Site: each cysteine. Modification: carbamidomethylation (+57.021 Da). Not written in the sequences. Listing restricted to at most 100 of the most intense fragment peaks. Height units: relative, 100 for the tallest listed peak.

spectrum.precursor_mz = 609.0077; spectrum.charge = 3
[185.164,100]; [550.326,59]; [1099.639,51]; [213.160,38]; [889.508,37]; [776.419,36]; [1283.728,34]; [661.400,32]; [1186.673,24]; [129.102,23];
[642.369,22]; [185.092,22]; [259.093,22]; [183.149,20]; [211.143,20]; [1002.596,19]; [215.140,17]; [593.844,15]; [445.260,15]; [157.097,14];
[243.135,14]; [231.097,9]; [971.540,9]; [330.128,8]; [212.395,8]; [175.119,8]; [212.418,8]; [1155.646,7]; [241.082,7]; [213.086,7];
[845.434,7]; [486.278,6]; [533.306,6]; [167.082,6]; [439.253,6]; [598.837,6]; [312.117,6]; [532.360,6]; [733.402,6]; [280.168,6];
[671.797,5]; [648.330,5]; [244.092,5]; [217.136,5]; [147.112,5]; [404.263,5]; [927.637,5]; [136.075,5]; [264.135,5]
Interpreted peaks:
m/z 185.16: a2
m/z 550.33: y9^2
m/z 1099.64: y9
m/z 213.16: b2
m/z 889.51: y7
m/z 776.42: y6
m/z 1283.73: y11
m/z 661.40: y5
m/z 1186.67: y10
m/z 129.10: y1-18
m/z 642.37: y11^2
m/z 185.09: int(PS)
m/z 259.09: int(EE)
m/z 183.15: int(PL-28)
m/z 211.14: int(PL)
m/z 1002.60: y8
m/z 215.14: int(LE-28)
m/z 593.84: y10^2
m/z 445.26: y7^2
m/z 157.10: int(PS-28)
m/z 243.14: int(LE)
m/z 231.10: int(EE-28)
m/z 330.13: int(EEA)
m/z 241.08: int(EE-18)
m/z 167.08: int(PS-18)
m/z 439.25: int(PLLD)
m/z 312.12: int(EEA-18)
m/z 532.36: y4
m/z 733.40: y13-18^2
m/z 147.11: y1
m/z 404.26: y3
Leading candidate: VLEEAPSPLLDEKTRK
Confidence in the match: high, 99%
Mods: none
Elemental formula: C80H137N21O27
Calculated mass: 1823.9993 Da
Precursor mass error: +1.1 ppm
Matched intensity: 86%
Cleavages seen: 11 of 15
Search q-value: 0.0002
Measured neutral mass: 1824.001 Da
Order not fixed by the main ion series: V1-L2, E3-A5, T14-R15

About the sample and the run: Material from Hyphomicrobium sp. MC8b was analysed. Differential label-free shotgun proteomics of the unsequenced dichloromethane-degrading bacterium Hyphomicrobium sp. MC8b grown with dichloromethane or methanol as sole carbon source (five biological replicates each in the study), searched against a pan-proteome database of 13 Hyphomicrobium genomes. The aim was to identify proteins needed for dichloromethane degradation, notably the DcmA dehalogenase. Recorded for this sample: strain: MC8b; material: cells; medium: mineral minimal medium; time: exponential phase; genome: PRJEB40967. enzyme=trypsin. Measurements were performed with Q Exactive HF as the instrument.